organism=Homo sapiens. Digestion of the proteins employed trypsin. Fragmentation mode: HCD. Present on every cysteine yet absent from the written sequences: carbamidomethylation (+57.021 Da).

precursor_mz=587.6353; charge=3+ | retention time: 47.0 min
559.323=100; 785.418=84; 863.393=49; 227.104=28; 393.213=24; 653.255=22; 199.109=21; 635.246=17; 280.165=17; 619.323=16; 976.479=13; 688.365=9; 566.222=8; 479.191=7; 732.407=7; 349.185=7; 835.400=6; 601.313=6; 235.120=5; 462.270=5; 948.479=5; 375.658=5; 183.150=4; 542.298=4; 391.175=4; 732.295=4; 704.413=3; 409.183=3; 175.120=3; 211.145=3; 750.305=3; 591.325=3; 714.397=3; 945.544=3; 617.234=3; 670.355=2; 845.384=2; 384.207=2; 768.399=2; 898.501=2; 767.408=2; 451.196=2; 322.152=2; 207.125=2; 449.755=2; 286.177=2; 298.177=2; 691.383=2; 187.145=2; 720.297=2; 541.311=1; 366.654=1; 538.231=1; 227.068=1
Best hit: [+42.0106]-SDPHSSPLLPEPLSSR, firm, 99%
Modifications: acetylation on the N-terminus; Monoisotopic mass: 1759.8741 Da; Matched intensity: 93%; Organism: Homo sapiens; Precursor neutral mass: 1759.884 Da; Order taken from the database: S1-H4
Peak labels:
175.120: y1
349.185: y3
462.270: y4
559.323: y5
280.165: y5(2+)
688.365: y6
785.418: y7
393.213: y7(2+)
898.501: y8
449.755: y8(2+)
479.191: b4
566.222: b5
653.255: b6
750.305: b7
375.658: b7(2+)
863.393: b8
976.479: b9
541.311: y5-18
542.298: y5-17
670.355: y6-18
767.408: y7-18
768.399: y7-17
384.207: y7-18(2+)
227.068: b2-18
635.246: b6-18
732.295: b7-18
366.654: b7-18(2+)
845.384: b8-18
451.196: a4
538.231: a5
835.400: a8
948.479: a9
183.150: internal PL-28
199.109: internal PE-28
207.125: internal PH-28
211.145: internal PL
227.104: internal PE
235.120: internal PH
298.177: internal SPL
322.152: internal PHS
409.183: internal PHSS
619.323: internal PHSSPL